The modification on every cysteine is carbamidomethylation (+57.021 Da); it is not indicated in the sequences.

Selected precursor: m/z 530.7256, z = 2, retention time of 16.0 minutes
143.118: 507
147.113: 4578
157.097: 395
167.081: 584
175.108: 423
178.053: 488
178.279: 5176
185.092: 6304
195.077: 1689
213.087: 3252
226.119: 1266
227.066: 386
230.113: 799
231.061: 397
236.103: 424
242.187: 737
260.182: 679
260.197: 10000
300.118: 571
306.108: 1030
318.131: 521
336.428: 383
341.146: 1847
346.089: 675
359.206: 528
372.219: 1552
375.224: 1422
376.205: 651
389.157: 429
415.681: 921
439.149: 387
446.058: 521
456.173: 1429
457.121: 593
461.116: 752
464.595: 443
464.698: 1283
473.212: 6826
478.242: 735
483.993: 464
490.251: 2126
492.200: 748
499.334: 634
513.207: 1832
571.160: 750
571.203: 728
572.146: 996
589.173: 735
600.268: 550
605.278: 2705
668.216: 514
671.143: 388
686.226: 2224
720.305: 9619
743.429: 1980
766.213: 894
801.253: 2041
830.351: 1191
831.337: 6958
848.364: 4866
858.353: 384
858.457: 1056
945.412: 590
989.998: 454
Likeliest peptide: DPQDDDDLK (confident)
Error: +0.9 ppm
Explained intensity: 72%
Cleavages seen: 8 of 8
From protein: Transcriptional adapter 1 (TADA1, Q96BN2)
Residues: 129-137
Taxon: Homo sapiens
Neutral mass: 1059.437 Da
Stretches of unproven order: none
Fragment matches:
143.118: 507 = n/a
147.113: 4578 = y1
157.097: 395 = n/a
167.081: 584 = n/a
175.108: 423 = n/a
178.053: 488 = n/a
178.279: 5176 = n/a
185.092: 6304 = a2
195.077: 1689 = b2-H2O
213.087: 3252 = b2
226.119: 1266 = internal PQ
227.066: 386 = n/a
230.113: 799 = n/a
231.061: 397 = internal DD
236.103: 424 = n/a
242.187: 737 = y2-H2O
260.182: 679 = n/a
260.197: 10000 = y2
300.118: 571 = n/a
306.108: 1030 = n/a
318.131: 521 = n/a
336.428: 383 = n/a
341.146: 1847 = b3
346.089: 675 = internal DDD
359.206: 528 = n/a
372.219: 1552 = n/a
375.224: 1422 = y3
376.205: 651 = n/a
389.157: 429 = n/a
415.681: 921 = y7-H2O 2+
439.149: 387 = b4-NH3
446.058: 521 = n/a
456.173: 1429 = b4
457.121: 593 = n/a
461.116: 752 = internal DDDD
464.595: 443 = n/a
464.698: 1283 = y8-NH3 2+
473.212: 6826 = y8 2+
478.242: 735 = n/a
483.993: 464 = n/a
490.251: 2126 = y4
492.200: 748 = n/a
499.334: 634 = n/a
513.207: 1832 = n/a
571.160: 750 = n/a
571.203: 728 = b5
572.146: 996 = n/a
589.173: 735 = n/a
600.268: 550 = n/a
605.278: 2705 = y5
668.216: 514 = b6-H2O
671.143: 388 = n/a
686.226: 2224 = b6
720.305: 9619 = y6
743.429: 1980 = n/a
766.213: 894 = n/a
801.253: 2041 = b7
830.351: 1191 = y7-H2O
831.337: 6958 = y7-NH3
848.364: 4866 = y7
858.353: 384 = n/a
858.457: 1056 = n/a
945.412: 590 = y8
989.998: 454 = n/a

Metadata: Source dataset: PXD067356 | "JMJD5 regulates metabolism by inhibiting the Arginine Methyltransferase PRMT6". Species in the dataset: Homo sapiens and Mus musculus. Conditions of this sample: genotype: JMJD5 catalytically dead mutant. Peptides were generated by digestion with trypsin. Mass spectrometer: Orbitrap Fusion Lumos. Fragmentation method: HCD.